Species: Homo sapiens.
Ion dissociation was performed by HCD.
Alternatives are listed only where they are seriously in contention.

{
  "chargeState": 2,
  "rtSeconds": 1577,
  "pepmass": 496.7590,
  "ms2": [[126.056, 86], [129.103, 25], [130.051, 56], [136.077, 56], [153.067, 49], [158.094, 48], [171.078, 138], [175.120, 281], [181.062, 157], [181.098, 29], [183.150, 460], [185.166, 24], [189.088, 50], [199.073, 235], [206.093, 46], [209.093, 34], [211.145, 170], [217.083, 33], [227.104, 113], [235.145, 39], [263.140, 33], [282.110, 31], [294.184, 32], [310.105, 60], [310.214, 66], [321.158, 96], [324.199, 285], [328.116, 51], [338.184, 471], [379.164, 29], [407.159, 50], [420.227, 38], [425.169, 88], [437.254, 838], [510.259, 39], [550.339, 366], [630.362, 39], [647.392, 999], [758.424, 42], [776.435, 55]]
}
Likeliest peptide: ESEPIVYR
Reliability: 99%
Modified residues: none
Molecular formula: C44H69N11O15
Calculated mass: 991.4975 Da
Mass error: +6.0 ppm
Share of listed intensity explained: 85%
Bonds covered: 6 of 7
Protein match: Enhancer of mRNA-decapping protein 3 (EDC3, Q96F86)
Neutral mass: 991.503 Da
Residues whose order the peaks leave open: E1-S2
Marked peaks:
ion	m/z
y1	175.120
y2	338.184
y3	437.254
y4	550.339
y5	647.392
y5 2+	324.199
y6	776.435
b2	217.083
y1-NH3	158.094
y2-NH3	321.158
y3-NH3	420.227
y5-NH3	630.362
y6-H2O	758.424
b2-H2O	199.073
b3-H2O	328.116
b4-H2O	425.169
a2	189.088
int PI-CO	183.150
int EP-H2O	209.093
int PI	211.145
int EP	227.104
int VY-CO	235.145
int VY	263.140
int PIV	310.214
immonium Y	136.077